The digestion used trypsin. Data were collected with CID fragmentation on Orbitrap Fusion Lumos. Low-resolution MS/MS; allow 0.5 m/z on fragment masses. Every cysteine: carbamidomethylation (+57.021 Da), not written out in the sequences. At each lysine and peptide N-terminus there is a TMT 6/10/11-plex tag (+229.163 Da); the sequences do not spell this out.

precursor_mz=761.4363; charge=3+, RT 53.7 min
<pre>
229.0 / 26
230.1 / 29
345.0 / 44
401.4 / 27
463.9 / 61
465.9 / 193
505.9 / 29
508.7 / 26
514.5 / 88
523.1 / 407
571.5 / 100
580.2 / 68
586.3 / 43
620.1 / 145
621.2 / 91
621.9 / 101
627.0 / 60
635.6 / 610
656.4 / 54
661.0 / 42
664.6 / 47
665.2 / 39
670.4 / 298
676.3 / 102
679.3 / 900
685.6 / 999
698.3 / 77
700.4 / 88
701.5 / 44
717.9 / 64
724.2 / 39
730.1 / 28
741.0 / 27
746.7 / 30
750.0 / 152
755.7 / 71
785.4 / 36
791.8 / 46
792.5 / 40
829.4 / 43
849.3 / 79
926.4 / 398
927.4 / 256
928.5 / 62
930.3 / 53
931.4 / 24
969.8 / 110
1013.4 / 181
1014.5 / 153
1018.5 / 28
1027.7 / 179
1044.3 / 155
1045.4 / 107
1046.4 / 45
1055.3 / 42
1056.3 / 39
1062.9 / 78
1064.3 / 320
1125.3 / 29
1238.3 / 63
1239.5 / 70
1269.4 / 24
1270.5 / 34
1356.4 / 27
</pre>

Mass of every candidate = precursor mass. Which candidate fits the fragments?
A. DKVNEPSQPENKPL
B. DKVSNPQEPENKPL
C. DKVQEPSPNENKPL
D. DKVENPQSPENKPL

D
Matching the b and y ions to the spectrum gives 20 for A, 17 for B, 13 for C and 25 for D.

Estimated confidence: confident
Fragment ions: {"y2": 229.0, "b1": 345.0, "y6(2+)": 463.9, "b4(2+)": 465.9, "b5(2+)": 523.1, "y8(2+) or b6(2+)": 571.5, "y3": 586.3, "y9(2+)": 620.1, "b7(2+)": 635.6, "b8-NH3(2+) or b8-H2O(2+)": 670.4, "b8(2+)": 679.3, "b12(3+)": 685.6, "y4": 700.4, "y4 isotope": 701.5, "b10(2+)": 791.8, "y5": 829.4, "y6": 926.4, "y6 isotope": 927.4, "b4": 930.3, "b4 isotope": 931.4, "y13(2+)": 969.8, "y7": 1013.4, "b12(2+)": 1027.7, "b5": 1044.3, "b5 isotope": 1045.4}